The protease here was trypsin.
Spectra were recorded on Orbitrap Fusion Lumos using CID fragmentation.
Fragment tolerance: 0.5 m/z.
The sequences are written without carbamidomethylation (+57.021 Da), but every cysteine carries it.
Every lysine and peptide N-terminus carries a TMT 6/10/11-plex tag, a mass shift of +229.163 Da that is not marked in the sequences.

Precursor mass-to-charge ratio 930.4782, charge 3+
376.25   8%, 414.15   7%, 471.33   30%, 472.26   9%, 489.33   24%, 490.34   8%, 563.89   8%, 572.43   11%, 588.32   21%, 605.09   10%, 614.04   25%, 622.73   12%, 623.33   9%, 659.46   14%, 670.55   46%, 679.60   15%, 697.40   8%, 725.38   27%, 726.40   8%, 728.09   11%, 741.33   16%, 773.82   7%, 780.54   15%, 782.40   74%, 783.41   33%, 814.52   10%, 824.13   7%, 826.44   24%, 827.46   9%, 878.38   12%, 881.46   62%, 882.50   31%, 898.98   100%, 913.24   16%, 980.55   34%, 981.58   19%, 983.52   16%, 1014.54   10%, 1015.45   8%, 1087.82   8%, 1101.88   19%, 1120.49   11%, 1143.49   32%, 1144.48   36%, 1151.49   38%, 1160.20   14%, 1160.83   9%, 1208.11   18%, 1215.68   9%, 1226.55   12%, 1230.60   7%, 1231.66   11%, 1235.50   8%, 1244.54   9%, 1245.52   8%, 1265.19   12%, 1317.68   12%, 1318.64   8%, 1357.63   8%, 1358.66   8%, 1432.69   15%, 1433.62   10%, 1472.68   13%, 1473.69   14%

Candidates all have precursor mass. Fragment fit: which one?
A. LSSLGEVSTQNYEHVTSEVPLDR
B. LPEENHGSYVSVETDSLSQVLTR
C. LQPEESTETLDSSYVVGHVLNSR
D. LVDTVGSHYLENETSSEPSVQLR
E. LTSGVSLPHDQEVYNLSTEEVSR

C. Match counts for b and y ions: 3 for A, 2 for B, 27 for C, 2 for D and 4 for E.

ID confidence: confident, 99%
Matched peaks:
782.40 → y7
881.46 → y8
980.55 → y9
783.41 → y7 M+1
1143.49 → b8 or y10
882.50 → y8 M+1
471.33 → b2
725.38 → y6
826.44 → b5
489.33 → y4
588.32 → y5
981.58 → y9 M+1
1208.11 → b20++
1432.69 → y13
780.54 → b12++
659.46 → y12++
1473.69 → b11 M+1
1160.20 → y21++
1472.68 → b11
1226.55 → b9-H2O
1317.68 → y12
572.43 → y10++ or b8++
1433.62 → y13 M+1
1014.54 → b7
1244.54 → b9
827.46 → b5 M+1
697.40 → b4
490.34 → y4 M+1
1245.52 → b9 M+1
376.25 → y3
1357.63 → b10
726.40 → y6 M+1
1318.64 → y12 M+1
1230.60 → y11